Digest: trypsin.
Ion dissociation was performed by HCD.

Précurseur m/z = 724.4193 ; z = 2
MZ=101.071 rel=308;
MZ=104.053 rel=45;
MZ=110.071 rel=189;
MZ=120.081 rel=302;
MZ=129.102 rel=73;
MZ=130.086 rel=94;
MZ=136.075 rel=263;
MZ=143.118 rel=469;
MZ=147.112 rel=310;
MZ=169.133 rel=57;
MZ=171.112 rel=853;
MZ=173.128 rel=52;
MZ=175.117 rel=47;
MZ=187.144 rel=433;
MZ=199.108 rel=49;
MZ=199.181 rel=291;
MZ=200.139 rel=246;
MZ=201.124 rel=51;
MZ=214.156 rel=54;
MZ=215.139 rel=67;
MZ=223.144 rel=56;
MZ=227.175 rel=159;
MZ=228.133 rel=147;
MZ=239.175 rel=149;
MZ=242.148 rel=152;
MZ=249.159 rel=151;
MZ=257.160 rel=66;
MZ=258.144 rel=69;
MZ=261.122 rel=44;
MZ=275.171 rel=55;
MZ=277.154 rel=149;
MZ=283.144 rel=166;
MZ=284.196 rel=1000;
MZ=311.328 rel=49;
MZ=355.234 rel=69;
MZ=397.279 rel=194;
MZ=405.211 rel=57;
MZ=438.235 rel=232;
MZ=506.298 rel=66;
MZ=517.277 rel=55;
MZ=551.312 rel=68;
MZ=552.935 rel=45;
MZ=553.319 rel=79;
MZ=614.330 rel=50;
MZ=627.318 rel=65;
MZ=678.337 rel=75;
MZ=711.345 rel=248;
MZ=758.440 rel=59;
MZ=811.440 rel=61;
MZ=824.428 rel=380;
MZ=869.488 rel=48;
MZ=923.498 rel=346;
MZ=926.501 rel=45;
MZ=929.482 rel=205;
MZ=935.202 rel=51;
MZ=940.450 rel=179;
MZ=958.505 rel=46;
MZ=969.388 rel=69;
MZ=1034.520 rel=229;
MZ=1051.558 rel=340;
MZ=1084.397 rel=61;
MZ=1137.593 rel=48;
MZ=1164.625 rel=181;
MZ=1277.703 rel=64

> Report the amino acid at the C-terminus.
Lysine, K.

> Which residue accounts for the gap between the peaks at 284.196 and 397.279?
gap=113.083; residue=leucine or isoleucine (L/I); residue mass=113.084

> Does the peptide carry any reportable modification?
Yes, it is modified: carbamidomethylation on C8.

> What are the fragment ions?
147.11 -> y1+ +K; 275.17 -> y2+ +Q; 438.24 -> y3+ +Y; 551.31 -> y4+ +L; 711.35 -> y5+ +C[+57.0215]; 824.43 -> y6+ +I; 923.50 -> y7+ +V; 1051.56 -> y8+ +Q; 171.11 -> b2+ +AV; 284.20 -> b3+ +L; 397.28 -> b4+ +L; 129.10 -> y1-H2O+; 130.09 -> y1-NH3+; 257.16 -> y2-H2O+; 258.14 -> y2-NH3+; 1034.52 -> y8-NH3+; 143.12 -> a2+; 199.18 -> internal LL-CO; 200.14 -> internal QV-CO; 214.16 -> internal LQ-CO; 227.18 -> internal LL; 228.13 -> internal QV; 242.15 -> internal LQ; 249.16 -> internal LY-CO; 277.15 -> internal LY; 355.23 -> internal LLQ; 405.21 -> internal LYQ; 101.07 -> immonium Q; 136.08 -> immonium Y

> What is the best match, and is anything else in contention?
AVLLQVIC[+57.0215]LYQK
Match confidence: confident, 99%

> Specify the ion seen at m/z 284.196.
m/z 284.196 is identified as b3+, representing the first 3 residues (AVL), charge 1+.

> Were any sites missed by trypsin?
No.